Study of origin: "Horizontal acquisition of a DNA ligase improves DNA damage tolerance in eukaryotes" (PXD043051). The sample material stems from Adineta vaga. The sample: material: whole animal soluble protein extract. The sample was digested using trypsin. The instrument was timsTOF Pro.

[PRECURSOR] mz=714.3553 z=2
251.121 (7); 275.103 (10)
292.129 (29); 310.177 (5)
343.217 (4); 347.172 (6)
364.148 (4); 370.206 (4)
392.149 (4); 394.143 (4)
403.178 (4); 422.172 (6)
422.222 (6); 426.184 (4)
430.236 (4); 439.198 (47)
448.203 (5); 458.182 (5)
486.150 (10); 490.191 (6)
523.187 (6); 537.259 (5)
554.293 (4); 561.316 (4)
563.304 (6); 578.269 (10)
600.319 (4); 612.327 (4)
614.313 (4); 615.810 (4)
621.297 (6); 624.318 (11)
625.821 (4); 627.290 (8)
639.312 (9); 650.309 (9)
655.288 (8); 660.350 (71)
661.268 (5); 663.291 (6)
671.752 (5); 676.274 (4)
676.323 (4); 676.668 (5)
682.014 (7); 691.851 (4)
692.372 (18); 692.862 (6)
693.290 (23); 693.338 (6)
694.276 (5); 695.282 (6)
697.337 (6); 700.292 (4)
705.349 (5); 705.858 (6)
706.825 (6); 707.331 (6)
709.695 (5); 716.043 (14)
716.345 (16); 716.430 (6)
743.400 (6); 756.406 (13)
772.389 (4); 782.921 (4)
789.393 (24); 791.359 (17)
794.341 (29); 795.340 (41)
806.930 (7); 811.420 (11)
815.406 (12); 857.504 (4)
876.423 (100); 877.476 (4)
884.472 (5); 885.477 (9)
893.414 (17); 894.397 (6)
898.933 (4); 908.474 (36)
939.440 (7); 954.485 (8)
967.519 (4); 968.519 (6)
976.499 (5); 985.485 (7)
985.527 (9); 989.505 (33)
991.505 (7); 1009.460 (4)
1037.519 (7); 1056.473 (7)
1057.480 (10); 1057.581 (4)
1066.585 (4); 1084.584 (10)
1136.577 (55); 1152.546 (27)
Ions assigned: 660.350: y6, 789.393: y7 +E, 876.423: y8 +S, 989.505: y9 +I, 1136.577: y10 +F, 292.129: b2 +YQ, 439.198: b3 +F, 639.312: b5 +IS, 275.103: b2-NH3, 422.172: b3-NH3, 621.297: b5-H2O, 705.349: p-H2O++
Shortlist:
* YQFISEPLGSMR, probability 0.99
Precursor error: +3.2 ppm; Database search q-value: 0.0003